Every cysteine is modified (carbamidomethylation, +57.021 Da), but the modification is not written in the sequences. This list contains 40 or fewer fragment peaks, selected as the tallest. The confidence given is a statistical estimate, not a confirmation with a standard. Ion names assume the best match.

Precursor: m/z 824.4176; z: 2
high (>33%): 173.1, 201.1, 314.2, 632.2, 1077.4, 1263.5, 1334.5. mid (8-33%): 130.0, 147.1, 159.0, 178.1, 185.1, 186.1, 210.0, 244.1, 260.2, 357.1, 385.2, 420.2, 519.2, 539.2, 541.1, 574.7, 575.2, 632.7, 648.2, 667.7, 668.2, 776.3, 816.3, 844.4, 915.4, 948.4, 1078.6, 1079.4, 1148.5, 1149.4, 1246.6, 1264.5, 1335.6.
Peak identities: 147.1 y1 +K; 260.2 y2 +I; 420.2 y3 +C; 519.2 y4 +V; 648.2 y5 +E; 776.3 y6 +K; 948.4 y8 +GD; 1077.4 y9 +E; 539.2 y9(2+); 1148.5 y10 +A; 574.7 y10(2+); 1263.5 y11 +N(deam); 632.2 y11(2+); 1334.5 y12 +A; 667.7 y12(2+); 201.1 b2 +SL; 314.2 b3 +L; 385.2 b4 +A; 130.0 y1-NH3; 1246.6 y11-NH3; 173.1 a2; 357.1 a4; 816.3 parent-NH3(2+); 1078.6 y9 13C; 1149.4 y10 13C; 1264.5 y11 13C; 1335.6 y12 13C
Candidate: SLLAN(deam)AEGDKEVCIK
Match confidence: high
Modified residues: deamidation on N5 | Monoisotopic mass: 1646.8185 Da | Share of listed intensity explained: 80% | Bonds covered: 12 of 14 | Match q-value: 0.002 | Precursor neutral mass: 1646.821 Da | Residues the ladder does not order: S1-L2, G8-D9

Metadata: Proteolysis: trypsin. Fragmentation technique: HCD. Fragments were measured at unit resolution, so match them within 0.5 m/z.